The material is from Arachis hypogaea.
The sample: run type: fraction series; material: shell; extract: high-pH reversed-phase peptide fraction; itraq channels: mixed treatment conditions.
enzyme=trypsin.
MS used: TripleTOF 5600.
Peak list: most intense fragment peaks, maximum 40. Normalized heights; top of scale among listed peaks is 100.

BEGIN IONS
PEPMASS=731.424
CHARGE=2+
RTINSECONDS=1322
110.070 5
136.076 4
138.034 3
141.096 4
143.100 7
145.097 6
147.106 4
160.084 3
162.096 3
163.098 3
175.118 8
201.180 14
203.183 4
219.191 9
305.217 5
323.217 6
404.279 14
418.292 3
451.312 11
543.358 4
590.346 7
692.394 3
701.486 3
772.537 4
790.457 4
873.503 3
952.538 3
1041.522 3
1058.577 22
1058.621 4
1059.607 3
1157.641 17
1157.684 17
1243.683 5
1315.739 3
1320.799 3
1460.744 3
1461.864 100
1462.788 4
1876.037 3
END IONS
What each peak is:
y1 175.12
y5 543.36
y10 1058.58
b1 404.28
b3 590.35
b5 790.46
Rank 1: [+304.2054]-VGETVEIVGVR (0.99)
Modified residues: an iTRAQ 8-plex tag on the N-terminus; Molecular formula: C57[13C]7H112N17[15N]O20; Calculated mass: 1460.8505 Da; Share of listed intensity explained: 18%; Bonds covered: 5 of 10; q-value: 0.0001; Neutral mass: 1460.833 Da